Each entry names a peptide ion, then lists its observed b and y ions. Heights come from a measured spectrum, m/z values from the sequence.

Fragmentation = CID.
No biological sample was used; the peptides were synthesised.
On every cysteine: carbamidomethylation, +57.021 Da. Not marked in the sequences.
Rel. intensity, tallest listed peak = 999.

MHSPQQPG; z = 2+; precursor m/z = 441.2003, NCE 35
    173.092 | 579 y2
    269.107 | 30 b2
    301.151 | 50 y3
    355.158 | 50 b6²⁺
    356.139 | 10 b3
    403.684 | 110 b7²⁺
    429.209 | 80 y4
    526.262 | 20 y5
    581.250 | 90 b5
    613.294 | 20 y6
    709.309 | 999 b6

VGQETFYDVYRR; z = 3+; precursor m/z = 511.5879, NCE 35
    157.097 | 20 b2
    285.156 | 40 b3
    297.180 | 40 y4²⁺
    354.693 | 10 y5²⁺
    414.198 | 30 b4
    436.225 | 40 y6²⁺
    494.283 | 20 y3
    560.283 | 140 y8²⁺
    624.804 | 270 y9²⁺
    679.822 | 120 b11²⁺
    688.833 | 220 y10²⁺
    708.379 | 130 y5
    717.344 | 999 y11²⁺

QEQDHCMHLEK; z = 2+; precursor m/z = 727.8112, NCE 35
    477.718 | 500 y7²⁺
    501.194 | 250 b4
    526.298 | 500 y4
    599.261 | 749 y9²⁺
    654.758 | 999 b10²⁺
    657.339 | 250 y5
    954.428 | 749 y7

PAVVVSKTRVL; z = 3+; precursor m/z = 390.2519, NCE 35
    132.102 | 20 y1
    169.097 | 150 b2
    244.663 | 10 y4²⁺
    268.166 | 120 b3
    308.711 | 80 y5²⁺
    341.218 | 50 b7²⁺
    352.227 | 629 y6²⁺
    367.234 | 290 b4
    401.761 | 170 y7²⁺
    451.295 | 210 y8²⁺
    466.302 | 110 b5
    469.793 | 100 b9²⁺
    488.319 | 579 y4
    500.829 | 849 y9²⁺
    519.327 | 90 b10²⁺
    536.348 | 999 y10²⁺
    553.334 | 40 b6
    616.414 | 100 y5
    703.446 | 140 y6
    802.515 | 60 y7
    901.583 | 10 y8

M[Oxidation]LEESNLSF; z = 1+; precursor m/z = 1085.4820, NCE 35
    390.169 | 40 b3
    519.212 | 100 b4
    567.277 | 20 y5
    606.244 | 60 b5
    696.320 | 40 y6
    720.287 | 110 b6
    825.362 | 30 y7
    833.371 | 999 b7
    920.403 | 529 b8
    938.447 | 40 y8

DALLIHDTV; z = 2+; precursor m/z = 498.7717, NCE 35
    187.071 | 250 b2
    219.134 | 20 y2
    300.155 | 729 b3
    334.161 | 30 y3
    349.198 | 20 y6²⁺
    405.740 | 480 y7²⁺
    413.239 | 679 b4
    440.232 | 430 b8²⁺
    441.258 | 120 y8²⁺
    471.220 | 350 y4
    526.324 | 170 b5
    584.304 | 999 y5
    663.382 | 70 b6
    697.388 | 999 y6
    778.409 | 40 b7
    810.472 | 350 y7
    879.457 | 629 b8

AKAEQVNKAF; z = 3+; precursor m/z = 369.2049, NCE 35
    166.086 | 140 y1
    200.139 | 80 b2
    237.123 | 30 y2
    240.134 | 80 y4²⁺
    264.642 | 310 b5²⁺
    289.668 | 140 y5²⁺
    314.177 | 400 b6²⁺
    353.698 | 120 y6²⁺
    400.219 | 50 b4
    418.219 | 20 y7²⁺
    435.246 | 50 b8²⁺
    453.738 | 110 y8²⁺
    470.764 | 599 b9²⁺
    479.261 | 999 y4
    517.785 | 50 y9²⁺
    528.278 | 330 b5
    578.330 | 270 y5
    627.346 | 30 b6
    741.389 | 10 b7

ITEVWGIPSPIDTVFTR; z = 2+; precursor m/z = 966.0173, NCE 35
    423.235 | 20 y3
    443.250 | 20 b4
    623.351 | 20 y5
    629.329 | 30 b5
    686.351 | 90 b6
    738.378 | 20 y6
    744.896 | 30 y13²⁺
    799.435 | 310 b7
    948.515 | 30 y8
    1035.547 | 20 y9
    1132.600 | 999 y10
    1245.684 | 40 y11
    1302.705 | 130 y12
    1488.785 | 40 y13

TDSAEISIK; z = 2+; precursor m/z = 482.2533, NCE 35
    147.113 | 20 y1
    217.082 | 380 b2
    260.197 | 20 y2
    304.114 | 50 b3
    347.229 | 140 y3
    374.216 | 20 y7²⁺
    375.151 | 30 b4
    460.313 | 110 y4
    504.194 | 30 b5
    589.356 | 220 y5
    617.278 | 50 b6
    660.393 | 130 y6
    704.310 | 30 b7
    747.425 | 999 y7
    817.394 | 40 b8
    862.452 | 30 y8

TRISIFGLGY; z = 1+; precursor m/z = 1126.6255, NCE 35
    352.187 | 20 y3
    371.240 | 60 b3
    409.208 | 20 y4
    458.272 | 70 b4
    556.277 | 180 y5
    571.356 | 180 b5
    669.361 | 40 y6
    718.425 | 230 b6
    756.393 | 50 y7
    775.446 | 240 b7
    869.477 | 20 y8
    888.530 | 300 b8
    945.552 | 999 b9
    1025.578 | 200 y9

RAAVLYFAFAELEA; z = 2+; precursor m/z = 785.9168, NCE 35
    332.182 | 60 y3
    398.251 | 30 b4
    446.756 | 30 b8²⁺
    461.224 | 60 y4
    511.335 | 120 b5
    520.290 | 50 b9²⁺
    532.261 | 100 y5
    555.808 | 110 b10²⁺
    620.330 | 919 b11²⁺
    674.398 | 170 b6
    676.872 | 759 b12²⁺
    679.330 | 170 y6
    741.393 | 999 b13²⁺
    750.367 | 140 y7
    821.467 | 170 b7
    892.504 | 210 b8
    897.435 | 120 y8
    1039.572 | 290 b9
    1060.499 | 60 y9
    1110.609 | 170 b10
    1173.583 | 40 y10
    1239.652 | 280 b11
    1352.736 | 200 b12